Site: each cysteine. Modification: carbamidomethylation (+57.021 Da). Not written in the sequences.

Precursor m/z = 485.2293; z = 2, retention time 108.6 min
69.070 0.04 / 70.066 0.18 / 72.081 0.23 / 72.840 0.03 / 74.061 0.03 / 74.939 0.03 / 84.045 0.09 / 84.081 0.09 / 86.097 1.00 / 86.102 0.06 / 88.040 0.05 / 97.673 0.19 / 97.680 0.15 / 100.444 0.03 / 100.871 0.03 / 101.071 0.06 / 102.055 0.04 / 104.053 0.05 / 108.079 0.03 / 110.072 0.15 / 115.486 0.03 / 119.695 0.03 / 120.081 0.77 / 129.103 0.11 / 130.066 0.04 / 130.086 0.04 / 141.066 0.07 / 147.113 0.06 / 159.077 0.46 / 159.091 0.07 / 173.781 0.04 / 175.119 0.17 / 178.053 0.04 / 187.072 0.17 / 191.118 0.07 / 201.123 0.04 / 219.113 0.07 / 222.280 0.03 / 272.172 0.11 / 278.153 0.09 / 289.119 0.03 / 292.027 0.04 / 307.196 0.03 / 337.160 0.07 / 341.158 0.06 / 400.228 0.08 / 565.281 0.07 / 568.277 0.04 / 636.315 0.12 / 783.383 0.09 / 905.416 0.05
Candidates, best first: {"DAFATWMK": "near certain, 99%"}
Modified residues: none; Precursor mass error: +1.5 ppm; Backbone bonds with an ion: 5 of 7; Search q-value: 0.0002; Protein: Letm1 RBD domain-containing protein (LtaPh_2117900, A0A640KLU7); Location: 28-35; Measured neutral mass: 968.444 Da
Annotation:
imm F	120.081
a2	159.077
b2	187.072
y5	636.315
y1-H2O	129.103
y6	783.383
y2	278.153
imm K-NH3	84.081
y4	565.281
imm W	159.091
y1	147.113
imm M	104.053
a1	88.040
y1-NH3	130.086
imm T	74.061

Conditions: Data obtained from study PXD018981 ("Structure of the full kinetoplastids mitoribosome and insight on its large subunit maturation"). Species listed for the study: Leishmania tarentolae and Trypanosoma cruzi cruzi. Digestion: trypsin. For these measurements the instrument was Q Exactive and fragmentation was done by HCD.